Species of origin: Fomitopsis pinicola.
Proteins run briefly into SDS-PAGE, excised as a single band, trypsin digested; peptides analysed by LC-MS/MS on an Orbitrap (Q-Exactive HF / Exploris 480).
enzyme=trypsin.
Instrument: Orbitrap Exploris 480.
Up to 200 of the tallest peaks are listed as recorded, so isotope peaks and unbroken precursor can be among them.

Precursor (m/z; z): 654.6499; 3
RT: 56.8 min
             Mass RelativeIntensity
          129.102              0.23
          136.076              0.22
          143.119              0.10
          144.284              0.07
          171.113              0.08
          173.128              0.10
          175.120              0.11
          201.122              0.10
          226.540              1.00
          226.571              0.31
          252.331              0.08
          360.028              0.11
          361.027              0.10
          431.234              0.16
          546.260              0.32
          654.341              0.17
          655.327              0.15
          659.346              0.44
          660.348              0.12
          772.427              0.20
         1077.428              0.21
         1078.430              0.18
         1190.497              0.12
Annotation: 175.120 y1, 431.234 y3, 546.260 y4, 659.346 y5, 772.427 y6, 1077.428 b9, 1190.497 b10, 136.076 imm. Y, 660.348 y5+i, 1078.430 b9+i
Suggested sequence: SEPHNYYGELLLDQQR
Est. probability: 90%
Modified residues: none
Formula: C86H128N24O29
Intensity explained: 45%
Bonds covered: 6 of 15
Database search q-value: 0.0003
Precursor neutral mass: 1960.928 Da